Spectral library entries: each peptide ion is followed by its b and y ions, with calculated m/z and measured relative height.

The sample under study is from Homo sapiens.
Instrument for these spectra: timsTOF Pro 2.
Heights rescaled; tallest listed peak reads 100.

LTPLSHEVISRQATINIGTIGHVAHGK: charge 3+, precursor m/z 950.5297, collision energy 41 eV
(488.770, 100) = y10++ / (649.367, 51) = b6 / (705.379, 71) = y7
(767.423, 66) = b14++ / (823.965, 74) = b15++ / (877.478, 75) = b8
(880.986, 42) = b16++ / (966.039, 68) = b18++ / (976.532, 95) = y10
(990.562, 55) = b9 / (1073.105, 94) = b20++ / (1089.616, 23) = y11
(1169.641, 75) = y22++ / (1219.679, 75) = b23++ / (1318.225, 73) = y25++

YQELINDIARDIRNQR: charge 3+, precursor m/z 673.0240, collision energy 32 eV
(292.129, 35) = b2 / (343.706, 52) = y5++ / (421.172, 27) = b3
(514.789, 100) = y8++ / (534.256, 27) = b4 / (571.331, 87) = y9++
(573.322, 54) = y4 / (666.333, 47) = b11++ / (685.866, 38) = y11++
(686.406, 59) = y5 / (798.950, 58) = y13++ / (863.471, 47) = y14++
(876.410, 30) = b7 / (927.501, 29) = y15++ / (1331.659, 32) = b11

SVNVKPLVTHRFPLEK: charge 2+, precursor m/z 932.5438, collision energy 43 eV
(625.367, 37) = b6 / (837.519, 81) = b8 / (1027.568, 100) = y8
(1075.626, 81) = b10 / (1336.774, 65) = y11 / (1464.869, 35) = y12

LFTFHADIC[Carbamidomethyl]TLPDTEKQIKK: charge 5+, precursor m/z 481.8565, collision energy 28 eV
(275.208, 53) = y2 / (473.245, 68) = b8++ / (495.285, 100) = y8++
(543.811, 92) = y9++ / (644.445, 44) = y5 / (646.335, 65) = b5
(717.372, 42) = b6 / (773.488, 35) = y6 / (832.399, 44) = b7
(945.483, 54) = b8 / (989.563, 18) = y8 / (1009.488, 26) = b17++
(1086.615, 14) = y9 / (1146.588, 5) = y19++

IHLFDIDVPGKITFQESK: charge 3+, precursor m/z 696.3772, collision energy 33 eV
(251.150, 56) = b2 / (364.234, 61) = b3 / (511.303, 55) = b4
(567.811, 67) = y10++ / (617.346, 64) = y11++ / (618.343, 52) = b11++
(626.330, 70) = b5 / (638.314, 69) = y5 / (674.859, 63) = y12++
(731.401, 54) = y13++ / (739.362, 45) = y6 / (739.414, 100) = b6
(788.914, 86) = y14++ / (798.943, 63) = b14++ / (852.446, 28) = y7
(854.441, 82) = b7 / (862.449, 80) = y15++ / (862.972, 63) = b15++
(918.991, 79) = y16++ / (953.509, 75) = b8 / (987.520, 88) = y17++
(1037.563, 31) = y9 / (1134.615, 46) = y10